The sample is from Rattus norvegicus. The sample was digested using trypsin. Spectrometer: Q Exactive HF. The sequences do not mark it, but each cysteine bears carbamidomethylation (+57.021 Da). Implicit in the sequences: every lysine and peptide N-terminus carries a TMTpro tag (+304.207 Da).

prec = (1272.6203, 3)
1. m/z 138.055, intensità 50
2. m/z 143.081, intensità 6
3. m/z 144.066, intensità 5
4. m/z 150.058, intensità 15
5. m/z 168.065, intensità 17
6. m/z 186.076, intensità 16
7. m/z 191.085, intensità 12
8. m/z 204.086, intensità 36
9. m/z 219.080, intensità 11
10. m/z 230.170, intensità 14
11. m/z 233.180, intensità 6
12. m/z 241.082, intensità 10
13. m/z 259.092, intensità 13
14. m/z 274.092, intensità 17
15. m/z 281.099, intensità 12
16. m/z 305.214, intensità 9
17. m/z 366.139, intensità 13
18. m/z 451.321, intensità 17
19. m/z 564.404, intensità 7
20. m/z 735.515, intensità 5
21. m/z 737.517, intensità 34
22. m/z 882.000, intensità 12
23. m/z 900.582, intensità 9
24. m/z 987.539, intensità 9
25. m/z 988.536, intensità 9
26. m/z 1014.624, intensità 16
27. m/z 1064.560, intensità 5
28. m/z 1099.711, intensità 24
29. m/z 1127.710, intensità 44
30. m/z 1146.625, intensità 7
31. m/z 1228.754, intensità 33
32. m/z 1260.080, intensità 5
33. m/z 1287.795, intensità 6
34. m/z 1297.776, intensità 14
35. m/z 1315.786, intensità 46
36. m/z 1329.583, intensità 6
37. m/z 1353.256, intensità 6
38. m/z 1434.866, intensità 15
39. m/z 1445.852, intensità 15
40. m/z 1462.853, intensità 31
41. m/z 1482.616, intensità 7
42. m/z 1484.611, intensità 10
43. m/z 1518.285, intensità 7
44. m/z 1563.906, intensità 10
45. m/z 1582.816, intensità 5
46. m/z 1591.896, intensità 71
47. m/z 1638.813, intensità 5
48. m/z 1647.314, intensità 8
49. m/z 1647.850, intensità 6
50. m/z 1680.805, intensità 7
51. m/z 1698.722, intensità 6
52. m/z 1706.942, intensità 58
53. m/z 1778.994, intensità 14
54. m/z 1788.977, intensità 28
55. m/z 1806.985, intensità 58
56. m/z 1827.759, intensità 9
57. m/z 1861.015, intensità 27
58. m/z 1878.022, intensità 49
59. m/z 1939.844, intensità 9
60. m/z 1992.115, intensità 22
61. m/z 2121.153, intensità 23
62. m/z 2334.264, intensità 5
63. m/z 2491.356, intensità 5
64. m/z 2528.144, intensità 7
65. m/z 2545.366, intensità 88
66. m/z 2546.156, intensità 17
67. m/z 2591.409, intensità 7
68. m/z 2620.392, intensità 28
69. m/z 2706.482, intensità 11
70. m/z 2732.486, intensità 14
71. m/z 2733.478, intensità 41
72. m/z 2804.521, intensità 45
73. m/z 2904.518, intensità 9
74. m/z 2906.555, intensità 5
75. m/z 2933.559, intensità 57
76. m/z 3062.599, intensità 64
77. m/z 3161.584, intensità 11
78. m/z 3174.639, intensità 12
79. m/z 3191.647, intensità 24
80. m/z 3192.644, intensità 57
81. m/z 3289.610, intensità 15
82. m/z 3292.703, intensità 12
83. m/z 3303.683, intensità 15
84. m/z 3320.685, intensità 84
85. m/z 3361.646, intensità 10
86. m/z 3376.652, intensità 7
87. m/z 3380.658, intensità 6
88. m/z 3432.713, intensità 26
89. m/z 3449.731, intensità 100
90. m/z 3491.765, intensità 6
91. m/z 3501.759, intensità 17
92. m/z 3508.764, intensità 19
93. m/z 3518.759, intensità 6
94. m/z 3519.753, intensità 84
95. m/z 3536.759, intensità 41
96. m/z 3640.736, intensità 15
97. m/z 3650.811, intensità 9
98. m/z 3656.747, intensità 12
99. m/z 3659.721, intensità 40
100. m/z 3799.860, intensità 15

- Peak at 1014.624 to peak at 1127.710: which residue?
  Peak-to-peak difference 113.086; matches leucine or isoleucine (L/I), residue mass 113.084.

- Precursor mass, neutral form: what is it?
  Applying (m/z − 1.00728) × 3 yields 3814.839 Da.

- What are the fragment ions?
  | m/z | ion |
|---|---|
| 150.058 | y(1) |
| 281.099 | y(2) |
| 305.214 | whole tag |
| 737.517 | b(1) |
| 900.582 | b(2) |
| 987.539 | b(13)-17^2 |
| 1014.624 | b(4) |
| 1099.711 | a(5) |
| 1127.710 | b(5) |
| 1228.754 | b(6) |
| 1287.795 | a(7) |
| 1297.776 | b(7)-18 |
| 1315.786 | b(7) |
| 1434.866 | a(8) |
| 1462.853 | b(8) |
| 1482.616 | y(12) |
| 1563.906 | a(9) |
| 1591.896 | b(9) |
| 1778.994 | a(11) |
| 1788.977 | b(11)-18 |
| 1806.985 | b(11) |
| 1861.015 | b(12)-17 |
| 1878.022 | b(12) |
| 2334.264 | b(16) |
| 2732.486 | b(19) |
| 2733.478 | b(19) isotope |
| 3518.759 | b(26)-17 |

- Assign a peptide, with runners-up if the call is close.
  KYGGITSFENTAIEVDREIAEEEEESMM - very high